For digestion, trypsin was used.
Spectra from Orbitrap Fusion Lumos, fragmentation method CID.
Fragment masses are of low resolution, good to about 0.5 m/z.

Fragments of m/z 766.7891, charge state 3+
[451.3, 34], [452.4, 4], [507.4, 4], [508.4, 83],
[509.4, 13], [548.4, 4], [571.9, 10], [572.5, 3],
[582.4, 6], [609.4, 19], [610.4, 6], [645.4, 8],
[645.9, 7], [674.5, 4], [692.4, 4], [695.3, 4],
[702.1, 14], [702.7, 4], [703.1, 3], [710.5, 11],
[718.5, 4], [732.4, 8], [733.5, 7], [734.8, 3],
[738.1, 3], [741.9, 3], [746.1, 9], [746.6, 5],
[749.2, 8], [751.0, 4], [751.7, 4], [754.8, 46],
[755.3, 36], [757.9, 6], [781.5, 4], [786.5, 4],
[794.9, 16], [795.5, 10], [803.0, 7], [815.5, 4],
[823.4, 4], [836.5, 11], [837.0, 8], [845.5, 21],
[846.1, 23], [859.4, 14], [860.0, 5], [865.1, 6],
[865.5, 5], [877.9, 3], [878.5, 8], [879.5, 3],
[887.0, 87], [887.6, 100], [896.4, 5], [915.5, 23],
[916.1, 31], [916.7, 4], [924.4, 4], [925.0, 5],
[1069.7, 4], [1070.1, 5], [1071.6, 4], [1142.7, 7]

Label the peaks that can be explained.
451.3 → y1 +K[TMTpro]
508.4 → y2 +G
609.4 → y3 +T
710.5 → y4 +T
781.5 → y5 +A
896.4 → y6 +D
732.4 → b4
1142.7 → b8
571.9 → b8 2+
645.4 → b9 2+ +F
702.1 → b10 2+ +L
794.9 → b12 2+ +DA
845.5 → b13 2+ +T
878.5 → y6-H2O
836.5 → b13-H2O 2+
887.0 → b14-H2O 2+
915.5 → b15-H2O 2+
452.4 → y1 13C
509.4 → y2 13C
610.4 → y3 13C

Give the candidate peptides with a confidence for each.
[TMTpro]-ISNIPSLIFLDATTGK[TMTpro]
Match confidence: almost certain
Next best: none close

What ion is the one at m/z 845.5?
m/z 845.5, ion b13 2+, the first 13 residues (ISNIPSLIFLDAT), charge 2+.